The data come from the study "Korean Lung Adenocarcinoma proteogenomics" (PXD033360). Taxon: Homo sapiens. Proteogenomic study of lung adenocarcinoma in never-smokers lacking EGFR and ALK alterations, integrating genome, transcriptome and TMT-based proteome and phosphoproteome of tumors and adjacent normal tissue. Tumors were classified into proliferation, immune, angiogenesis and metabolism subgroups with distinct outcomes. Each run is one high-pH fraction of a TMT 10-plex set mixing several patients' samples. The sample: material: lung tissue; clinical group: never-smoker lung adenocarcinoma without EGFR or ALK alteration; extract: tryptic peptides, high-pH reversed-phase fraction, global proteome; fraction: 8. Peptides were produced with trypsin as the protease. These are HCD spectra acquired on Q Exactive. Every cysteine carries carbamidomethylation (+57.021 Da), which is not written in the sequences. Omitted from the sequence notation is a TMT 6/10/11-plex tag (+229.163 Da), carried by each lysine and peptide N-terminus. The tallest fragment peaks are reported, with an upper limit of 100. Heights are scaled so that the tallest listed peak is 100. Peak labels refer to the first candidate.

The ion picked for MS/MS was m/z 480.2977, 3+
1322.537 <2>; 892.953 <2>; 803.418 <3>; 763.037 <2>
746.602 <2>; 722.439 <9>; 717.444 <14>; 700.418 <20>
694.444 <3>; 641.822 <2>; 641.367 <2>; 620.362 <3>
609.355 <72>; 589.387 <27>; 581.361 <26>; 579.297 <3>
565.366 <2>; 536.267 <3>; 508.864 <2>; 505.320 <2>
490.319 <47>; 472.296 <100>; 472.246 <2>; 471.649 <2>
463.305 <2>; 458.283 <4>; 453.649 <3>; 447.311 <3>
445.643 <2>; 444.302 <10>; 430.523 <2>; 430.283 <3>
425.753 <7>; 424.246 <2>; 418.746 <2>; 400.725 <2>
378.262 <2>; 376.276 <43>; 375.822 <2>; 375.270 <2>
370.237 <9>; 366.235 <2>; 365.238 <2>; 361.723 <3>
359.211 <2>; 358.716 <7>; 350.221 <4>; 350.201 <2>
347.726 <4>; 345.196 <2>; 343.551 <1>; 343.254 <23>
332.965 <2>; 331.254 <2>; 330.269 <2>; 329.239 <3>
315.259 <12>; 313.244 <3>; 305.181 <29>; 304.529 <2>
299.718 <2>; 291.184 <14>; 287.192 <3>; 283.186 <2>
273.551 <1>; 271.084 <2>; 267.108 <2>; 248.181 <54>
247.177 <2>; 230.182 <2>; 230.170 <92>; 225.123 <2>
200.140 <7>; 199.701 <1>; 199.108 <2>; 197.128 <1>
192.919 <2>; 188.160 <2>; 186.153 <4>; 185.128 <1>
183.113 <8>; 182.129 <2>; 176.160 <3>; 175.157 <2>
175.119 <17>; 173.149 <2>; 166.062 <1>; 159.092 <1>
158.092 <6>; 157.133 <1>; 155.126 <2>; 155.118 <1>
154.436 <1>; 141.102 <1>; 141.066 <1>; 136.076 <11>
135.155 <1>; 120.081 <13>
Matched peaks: whole tag = 230.170; internal EH = 267.108; b3(2+) = 305.181; a1 = 315.259; b1 = 343.254; b4(2+) = 361.723; y1 = 376.276; b5(2+) = 425.753; a2 = 444.302; b2 = 472.296; y2 = 490.319; a3 = 581.361; y3 = 589.387; b3 = 609.355; a4 = 694.444; y4-NH3 = 700.418; y4 = 717.444; b4 = 722.439
Assignment: IEHIQVNK - very strong
Modifications: only the fixed ones
Precursor error: +0.2 ppm
Explained intensity: 65%
Bonds covered: 7 of 7
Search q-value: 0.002
Protein: Large ribosomal subunit protein uL22 (RPL17, P18621)
Protein's organism: Homo sapiens
Neutral mass: 1437.871 Da